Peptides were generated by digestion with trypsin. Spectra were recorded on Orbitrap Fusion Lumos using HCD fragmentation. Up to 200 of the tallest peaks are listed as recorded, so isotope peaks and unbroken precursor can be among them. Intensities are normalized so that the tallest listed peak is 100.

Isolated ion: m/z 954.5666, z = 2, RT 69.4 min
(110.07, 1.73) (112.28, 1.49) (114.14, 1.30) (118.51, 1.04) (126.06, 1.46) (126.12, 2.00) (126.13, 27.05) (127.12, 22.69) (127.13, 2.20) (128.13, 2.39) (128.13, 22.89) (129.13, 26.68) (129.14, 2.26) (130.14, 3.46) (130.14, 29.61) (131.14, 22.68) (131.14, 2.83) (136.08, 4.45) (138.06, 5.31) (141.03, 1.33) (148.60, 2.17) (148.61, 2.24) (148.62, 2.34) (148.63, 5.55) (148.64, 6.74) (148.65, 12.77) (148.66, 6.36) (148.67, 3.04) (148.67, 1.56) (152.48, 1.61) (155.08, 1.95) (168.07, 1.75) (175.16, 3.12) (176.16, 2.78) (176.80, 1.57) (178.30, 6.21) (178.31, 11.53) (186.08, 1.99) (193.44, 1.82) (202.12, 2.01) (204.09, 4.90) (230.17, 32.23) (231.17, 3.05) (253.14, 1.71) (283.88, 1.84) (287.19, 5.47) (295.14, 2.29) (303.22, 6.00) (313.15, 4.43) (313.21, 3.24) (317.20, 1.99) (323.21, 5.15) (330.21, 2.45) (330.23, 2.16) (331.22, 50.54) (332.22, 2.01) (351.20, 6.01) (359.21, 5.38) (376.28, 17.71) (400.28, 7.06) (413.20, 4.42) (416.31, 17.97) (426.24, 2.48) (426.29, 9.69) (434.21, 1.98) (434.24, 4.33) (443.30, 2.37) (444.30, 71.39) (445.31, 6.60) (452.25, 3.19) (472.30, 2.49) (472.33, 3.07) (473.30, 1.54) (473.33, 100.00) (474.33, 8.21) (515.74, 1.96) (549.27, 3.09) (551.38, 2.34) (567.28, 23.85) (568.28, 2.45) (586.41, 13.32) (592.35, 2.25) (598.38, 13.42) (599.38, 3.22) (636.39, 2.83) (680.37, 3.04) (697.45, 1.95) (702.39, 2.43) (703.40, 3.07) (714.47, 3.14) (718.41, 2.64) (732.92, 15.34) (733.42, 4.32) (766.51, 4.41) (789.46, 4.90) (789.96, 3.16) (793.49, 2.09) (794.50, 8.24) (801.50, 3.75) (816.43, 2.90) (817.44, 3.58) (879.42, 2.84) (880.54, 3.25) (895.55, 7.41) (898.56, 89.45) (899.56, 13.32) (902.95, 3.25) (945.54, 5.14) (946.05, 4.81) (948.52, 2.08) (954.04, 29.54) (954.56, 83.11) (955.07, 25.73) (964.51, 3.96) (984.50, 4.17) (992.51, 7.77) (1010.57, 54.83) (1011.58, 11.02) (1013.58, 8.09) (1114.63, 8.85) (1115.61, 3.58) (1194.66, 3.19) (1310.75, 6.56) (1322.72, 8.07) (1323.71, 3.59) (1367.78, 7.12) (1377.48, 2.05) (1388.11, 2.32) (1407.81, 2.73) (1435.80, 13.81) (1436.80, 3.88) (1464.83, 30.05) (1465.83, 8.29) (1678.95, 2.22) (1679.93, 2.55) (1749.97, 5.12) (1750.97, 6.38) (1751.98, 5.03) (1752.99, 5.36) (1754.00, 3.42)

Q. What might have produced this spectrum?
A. (+229.16)-TLPGPVTDPSQLPK(+229.16)
Match confidence: secure
Other contenders: none in contention

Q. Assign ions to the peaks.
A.
473.33,y2
898.56,y6
954.56,precursor^2+
444.30,b2
1010.57,b8
331.22,b1
230.17,intact tag
1464.83,y12
130.14,reporter ion
126.13,reporter ion
129.13,reporter ion
955.07,precursor^2+ isotope
567.28,PGPVTD internal
128.13,reporter ion
127.12,reporter ion
131.14,reporter ion
416.31,a2
376.28,y1
732.92,y12^2+
1435.80,b12
598.38,b4
586.41,y3
899.56,y6 isotope
1011.58,b8 isotope
426.29,b2-18
1114.63,y8
1465.83,y12 isotope
794.50,b6
474.33,y2 isotope
1013.58,y7
1322.72,b11
895.55,b7
1367.78,y11
445.31,b2 isotope
1310.75,y10
351.20,PGPV internal
303.22,a1
789.46,y13^2+
946.05,precursor-17^2+
313.15,PSQ internal
413.20,PVTD internal
766.51,a6
733.42,y12^2+ isotope
1436.80,b12 isotope
801.50,y5
1323.71,b11 isotope
130.14,reporter ion
880.54,y6-18
599.38,b4 isotope
452.25,PGPVT internal
1194.66,b10
789.96,y13^2+ isotope
714.47,y4
231.17,intact tag isotope
131.14,reporter ion
1407.81,a12
426.24,PSQL internal
568.28,PGPVTD internal isotope
128.13,reporter ion
295.14,PSQ-18 internal
129.14,reporter ion
127.13,reporter ion
332.22,b1 isotope
126.12,reporter ion
155.08,PG internal
697.45,y4-17

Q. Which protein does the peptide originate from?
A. Glutamine synthetase cytosolic isozyme 1-1 (GLN1-1, Q56WN1), residues 39 to 52; the same sequence is also encoded elsewhere (other genes: 4).

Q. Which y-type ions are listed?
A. y1, y2, y3, y4, y5, y6, y7, y8, y10, y11, y12 and y13.

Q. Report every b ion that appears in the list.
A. b1, b2, b4, b6, b7, b8, b10, b11 and b12.

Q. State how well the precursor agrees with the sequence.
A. That is an error of +2.8 ppm, since the calculated m/z is 954.5640.